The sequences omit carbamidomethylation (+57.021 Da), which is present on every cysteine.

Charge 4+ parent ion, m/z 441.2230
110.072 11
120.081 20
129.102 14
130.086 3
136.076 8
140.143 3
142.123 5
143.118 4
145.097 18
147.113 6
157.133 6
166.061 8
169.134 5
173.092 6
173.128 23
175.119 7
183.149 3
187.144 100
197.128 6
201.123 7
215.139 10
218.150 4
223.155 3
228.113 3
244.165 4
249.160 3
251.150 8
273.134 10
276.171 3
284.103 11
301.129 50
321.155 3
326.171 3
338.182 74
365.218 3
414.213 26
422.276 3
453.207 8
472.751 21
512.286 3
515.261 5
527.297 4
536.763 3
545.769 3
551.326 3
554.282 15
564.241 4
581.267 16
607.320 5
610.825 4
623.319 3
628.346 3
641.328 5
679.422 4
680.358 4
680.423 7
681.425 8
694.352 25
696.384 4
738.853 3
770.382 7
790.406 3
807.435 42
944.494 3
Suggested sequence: TAIDKDFGSFEEFKK
Chance of being right: 0.99
Not ruled out: none
Chemical formula: C81H120N18O26; Bond coverage: 8 of 14; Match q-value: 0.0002; Species: Phaffia rhodozyma; Observed mass: 1760.863 Da; Stretches of unproven order: D4-S9, F13-K14
Annotation: 147.113 is y1, 422.276 is y3, 551.326 is y4, 680.358 is y5, 414.213 is y6++, 738.853 is y12++, 554.282 is y14+++, 173.092 is b2, 129.102 is y1-H2O, 130.086 is y1-NH3, 145.097 is a2, 120.081 is Imm-F

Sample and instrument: Species: Phaffia rhodozyma. Sample conditions: strain: CBS 6938; genotype: wild type; material: cells; time: 12 h culture; extract: K-ε-GG ubiquitin remnant peptide enrichment. Peptides were produced with trypsin as the protease. Fragment spectra were generated by HCD and measured on Q Exactive HF-X.